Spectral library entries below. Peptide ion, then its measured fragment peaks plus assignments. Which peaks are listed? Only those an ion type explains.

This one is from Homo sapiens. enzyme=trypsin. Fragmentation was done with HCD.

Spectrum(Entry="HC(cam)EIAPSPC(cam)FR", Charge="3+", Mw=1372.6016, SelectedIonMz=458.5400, mzs=[185.092,215.139,243.134,258.091,270.614,290.081,290.139,298.097,322.188,382.181,403.164,409.129,427.140,482.216,512.230,540.224,562.243,579.271,583.264,593.248,611.260,666.304,745.349,763.357], intensities=[15,4,3,3,2,3,21,28,5,17,6,22,37,18,13,58,5,100,6,4,66,34,26,62], annotation=["internal PS","internal EI-28","internal EI","internal PC(cam)","b4^2","internal C(cam)E","y4^2","b2","y2","y6^2","internal C(cam)EI","b3-18","b3","y3","a4","b4","y4-17","y4","a5","b5-18","b5","y5","y6-18","y6"])
Confidence: very high

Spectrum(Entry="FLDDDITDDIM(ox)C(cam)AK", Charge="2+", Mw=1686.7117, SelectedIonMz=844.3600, mzs=[120.081,129.102,130.086,147.113,201.123,203.066,218.150,229.118,231.061,233.165,261.160,308.074,332.107,344.145,346.088,361.153,376.186,378.180,379.108,445.193,459.172,461.218,491.218,525.216,574.301,588.231,606.240,638.298,689.327,753.327,804.354,868.351,905.403,951.397,969.400,1018.488,1082.485,1133.516,1197.513,1248.541,1312.535,1363.566,1427.564], intensities=[100,4,2,5,6,2,6,6,8,89,22,3,6,10,25,2,9,25,3,8,19,21,5,20,12,3,8,11,9,7,10,11,27,2,25,9,5,5,3,6,3,12,7], annotation=["F immonium","y1-18","y1-17","y1","y2-17","internal DD-28","y2","internal LD","internal DD","a2","b2","internal M(ox)C(cam)","internal TDD","internal LDD","internal DDD","y3-17","b3","y3","internal M(ox)C(cam)A","internal DDIT","internal LDDD","y4-64","b4","y4","y5-64","b5-18","b5","y5","y6-64","y6","y7-64","y7","y8-64","y8-18","y8","y9-64","y9","y10-64","y10","y11-64","y11","y12-64","y12"])
Confidence: very high

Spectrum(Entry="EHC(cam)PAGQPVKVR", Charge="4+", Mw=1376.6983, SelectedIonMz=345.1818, mzs=[101.072,102.056,110.072,129.066,133.043,158.093,169.134,175.119,186.087,197.129,239.114,249.098,267.109,274.187,299.706,355.220,383.733,385.256,392.246,402.283,409.129,419.252,427.140,427.764,501.351,506.182,524.193,581.377,598.404], intensities=[10,4,11,12,4,4,11,16,24,5,2,21,14,7,48,8,4,3,17,23,29,2,30,8,14,7,2,4,100], annotation=["Q immonium","a1","H immonium","internal AG","C(cam) immonium","y1-17","internal PV-28","y1","internal GQ","internal PV","a2","b2-18","b2","y2","y5^2","y6-17^2","y7-17^2","y3-17","y7^2","y3","b3-18","y8-17^2","b3","y8^2","y4","b4-18","b4","y5-17","y5"])
Confidence: very high

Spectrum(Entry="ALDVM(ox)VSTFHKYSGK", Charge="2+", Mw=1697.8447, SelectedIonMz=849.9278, mzs=[129.102,147.113,157.134,185.129,187.108,204.134,215.103,219.116,229.118,247.111,266.161,291.166,300.156,362.138,371.229,399.224,454.230,482.261,546.260,582.325,618.822,650.821,668.358,719.383,725.870,757.869,866.453,967.501,1036.520,1054.532,1153.601,1236.637,1300.635,1450.731,1514.732], intensities=[23,16,38,25,18,14,8,6,7,16,13,27,100,24,17,22,30,8,17,33,12,10,12,27,8,9,15,15,8,64,41,30,24,10,8], annotation=["y1-18","y1","a2","b2","y2-17","y2","internal DV","internal VM(ox)-28","internal LD","internal VM(ox)","internal HK","y3","b3","internal DVM(ox)","a4","b4","y4","b5-64","b5","y5","y11-64^2","y11^2","b7-64","y6","y13-64^2","y13^2","y7","y8","y9-18","y9","y10","y11-64","y11","y13-64","y13"])
Confidence: very high

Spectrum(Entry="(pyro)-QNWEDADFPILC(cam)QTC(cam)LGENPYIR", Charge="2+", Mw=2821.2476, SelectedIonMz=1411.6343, mzs=[211.144,288.203,302.098,316.129,324.228,358.214,384.167,394.152,395.136,412.162,431.142,451.267,471.298,484.260,513.210,524.178,541.204,548.319,612.318,638.221,639.204,656.231,662.362,709.258,710.245,713.365,727.268,791.406,824.286,825.273,842.296,848.427,908.948,917.454,961.511,971.354,989.365,990.989,1121.543,1222.590,1333.628,1350.649,1492.670,1493.659,1510.679,1606.747,1623.764,1736.851,1815.889,1816.885,1833.900,1980.972,2095.999], intensities=[3,6,2,7,4,3,11,5,8,35,11,2,3,4,4,10,42,56,6,9,8,54,36,6,4,5,44,8,11,10,29,46,3,15,16,4,13,12,20,22,3,21,2,5,56,3,50,5,3,5,100,12,9], annotation=["internal PI","y2","internal DAD","internal WE","internal PIL","internal FPI","a3","b3-18","b3-17","b3","internal EDAD","y3","internal FPIL","internal PILC(cam)","a4","b4-17","b4","y4","internal PILC(cam)Q","b5-18","b5-17","b5","y5","b6-18","b6-17","internal PILC(cam)QT","b6","y6","b7-18","b7-17","b7","y7","y15-17^2","y15^2","y8","b8-18","b8","y16^2","y9","y10","y11-17","y11","y12-18","y12-17","y12","y13-17","y13","y14","y15-18","y15-17","y15","y16","y17"])
Confidence: very high

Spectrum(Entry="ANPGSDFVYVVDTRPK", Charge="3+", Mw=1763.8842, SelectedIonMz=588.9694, mzs=[120.082,129.103,136.076,147.113,155.082,158.093,169.061,186.088,235.145,242.115,244.167,251.162,258.159,263.140,357.142,358.212,362.171,484.292,501.317,504.211,527.276,603.281,616.344,715.413,790.415,790.915,814.482,977.544,1076.610,1223.690], intensities=[15,8,39,4,6,4,27,22,7,7,7,7,6,6,38,4,4,4,100,20,5,22,40,47,10,12,28,36,10,5], annotation=["F immonium","y1-18","Y immonium","y1","internal PG","a2","b2-17","b2","internal VY-28","internal PGS","y2","y4^2","internal TR","internal VY","internal PGSD","y6^2","internal DFV","y4-17","y4","internal PGSDF","y14^3","internal PGSDFV","y5","y6","y14^2","y14^2 13C","y7","y8","y9","y10"])
Confidence: very high